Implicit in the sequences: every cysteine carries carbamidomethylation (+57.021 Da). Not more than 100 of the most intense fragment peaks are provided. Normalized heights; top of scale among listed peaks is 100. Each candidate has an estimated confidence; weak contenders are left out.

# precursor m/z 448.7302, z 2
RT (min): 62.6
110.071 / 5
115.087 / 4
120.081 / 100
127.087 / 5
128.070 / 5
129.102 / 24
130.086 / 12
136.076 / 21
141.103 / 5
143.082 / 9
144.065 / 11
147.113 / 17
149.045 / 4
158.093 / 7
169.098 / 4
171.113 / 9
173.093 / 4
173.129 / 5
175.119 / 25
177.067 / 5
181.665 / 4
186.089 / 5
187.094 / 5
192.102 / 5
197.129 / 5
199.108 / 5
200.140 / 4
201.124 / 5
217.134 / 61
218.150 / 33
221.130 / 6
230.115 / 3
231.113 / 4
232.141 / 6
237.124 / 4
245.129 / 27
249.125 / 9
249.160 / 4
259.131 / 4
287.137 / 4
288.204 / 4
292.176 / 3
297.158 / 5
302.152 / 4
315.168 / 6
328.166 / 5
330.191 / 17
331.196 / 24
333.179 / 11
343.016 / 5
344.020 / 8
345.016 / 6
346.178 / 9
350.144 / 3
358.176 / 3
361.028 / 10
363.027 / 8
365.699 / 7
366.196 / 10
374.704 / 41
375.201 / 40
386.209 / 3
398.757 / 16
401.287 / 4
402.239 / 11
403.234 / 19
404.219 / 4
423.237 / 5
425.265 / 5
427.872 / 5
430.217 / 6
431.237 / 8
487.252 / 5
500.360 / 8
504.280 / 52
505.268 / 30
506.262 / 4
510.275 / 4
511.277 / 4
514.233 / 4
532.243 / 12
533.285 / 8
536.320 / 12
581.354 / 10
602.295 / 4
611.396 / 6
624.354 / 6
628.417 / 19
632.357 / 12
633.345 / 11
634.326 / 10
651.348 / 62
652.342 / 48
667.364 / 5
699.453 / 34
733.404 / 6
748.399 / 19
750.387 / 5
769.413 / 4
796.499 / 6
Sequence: FPFTAN(deam)AK - highly likely
Modified residues: deamidation on N6; Molecular formula: C43H61N9O12; Theoretical neutral mass: 895.4440 Da; Precursor error: +2.1 ppm; Matched intensity: 39%; Bonds covered: 7 of 7; Protein: Dihydrolipoyl dehydrogenase (lpdC, P9WHH9); Position in protein: 377-384; Measured neutral mass: 895.446 Da; Order taken from the database: none
Peak labels: imm(F) (120.081) | y(1)-H2O (129.102) | y(1)-NH3 (130.086) | y(1) (147.113) | y(2)-H2O (200.140) | y(2)-NH3 (201.124) | a(2) (217.134) | y(2) (218.150) | b(2) (245.129) | y(3)-H2O (315.168) | internal PFT-H2O (328.166) | y(3) (333.179) | internal PFT (346.178) | y(7)-H2O^2+ (366.196) | y(7)^2+ (375.201) | y(4)-H2O (386.209) | y(4) (404.219) | y(5)-H2O (487.252) | y(5) (505.268) | internal PFTAN(deam) (532.243) | y(6)-H2O (634.326) | y(6) (652.342)

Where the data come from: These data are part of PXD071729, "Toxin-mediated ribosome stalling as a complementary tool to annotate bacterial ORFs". The sample under study is from Mycobacterium tuberculosis H37Rv. The digest was prepared with trypsin. The instrument was Orbitrap Eclipse.